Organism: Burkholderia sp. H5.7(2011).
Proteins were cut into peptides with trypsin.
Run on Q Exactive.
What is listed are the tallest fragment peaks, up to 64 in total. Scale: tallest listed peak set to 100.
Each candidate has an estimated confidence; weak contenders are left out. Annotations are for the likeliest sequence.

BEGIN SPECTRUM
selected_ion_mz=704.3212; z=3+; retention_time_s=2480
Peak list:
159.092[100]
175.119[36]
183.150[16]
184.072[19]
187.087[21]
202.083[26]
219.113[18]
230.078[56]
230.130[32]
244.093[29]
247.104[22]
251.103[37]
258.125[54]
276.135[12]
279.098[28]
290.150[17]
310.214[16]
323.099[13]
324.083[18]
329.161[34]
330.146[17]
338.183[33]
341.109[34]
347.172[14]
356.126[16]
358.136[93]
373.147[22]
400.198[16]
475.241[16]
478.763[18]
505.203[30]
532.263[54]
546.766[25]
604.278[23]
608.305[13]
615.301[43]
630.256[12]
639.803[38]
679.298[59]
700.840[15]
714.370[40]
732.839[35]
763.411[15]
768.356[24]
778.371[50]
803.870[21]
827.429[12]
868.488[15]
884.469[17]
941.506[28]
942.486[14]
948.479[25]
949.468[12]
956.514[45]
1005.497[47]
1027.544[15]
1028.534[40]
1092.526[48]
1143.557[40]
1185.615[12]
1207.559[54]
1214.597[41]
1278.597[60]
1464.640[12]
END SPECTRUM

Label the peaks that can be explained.
175.119 y1; 338.183 y2; 475.241 y3; 532.263 y4; 679.298 y5; 778.371 y6; 948.479 y8; 1005.497 y9; 1092.526 y10; 546.766 y10^2+; 1207.559 y11; 604.278 y11^2+; 1278.597 y12; 639.803 y12^2+; 732.839 y13^2+; 768.356 y14^2+; 803.870 y15^2+; 230.078 b2; 358.136 b3; 505.203 b4; 258.125 y4-17^2+; 615.301 y5-64; 714.370 y6-64; 884.469 y8-64; 1028.534 y10-64; 1143.557 y11-64; 1214.597 y12-64; 700.840 y13-64^2+; 341.109 b3-17; 630.256 b6-17; 202.083 a2; 330.146 a3; 219.113 int FA; 244.093 int DQ; 276.135 int QF; 290.150 int FAA; 329.161 int AAW; 347.172 int QFA; 400.198 int AAWA; 159.092 Imm-W

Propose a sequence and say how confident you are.
NDQFAAWADSGGLVM(ox)GHYR [confident, 99%]